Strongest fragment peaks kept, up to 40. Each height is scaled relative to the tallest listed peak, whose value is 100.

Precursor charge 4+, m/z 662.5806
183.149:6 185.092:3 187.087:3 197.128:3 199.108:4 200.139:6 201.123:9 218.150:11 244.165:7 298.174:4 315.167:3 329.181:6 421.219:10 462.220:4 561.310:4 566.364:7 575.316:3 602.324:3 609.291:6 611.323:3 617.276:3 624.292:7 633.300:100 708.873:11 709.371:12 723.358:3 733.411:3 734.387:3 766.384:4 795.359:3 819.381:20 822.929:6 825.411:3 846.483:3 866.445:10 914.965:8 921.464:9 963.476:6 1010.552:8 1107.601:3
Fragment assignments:
- 218.150: y2
- 462.220: y4
- 609.291: y5
- 795.359: y6
- 963.476: y8
- 708.873: y12++
- 766.384: y13++
- 822.929: y14++
- 866.445: y15++
- 914.965: y16++
- 421.219: b3
- 633.300: b5
- 819.381: b6
- 200.139: y2-H2O
- 201.123: y2-NH3
- 329.181: y3-H2O
- 185.092: int. PS
- 199.108: int. TP
- 617.276: int. PAWFD
- 709.371: y12++ M+1
Peptide call: RYTPDWPSLDSRPLPAWFDEAK (99%)
Formula: C123H175N31O35 | Monoisotopic mass: 2646.2867 Da | Explained intensity: 73% | Cleavages seen: 12 of 21 | Species: Homo sapiens | Observed mass: 2646.293 Da

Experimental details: The sample was sourced from Homo sapiens. The digest was prepared with trypsin. Fragmentation | HCD.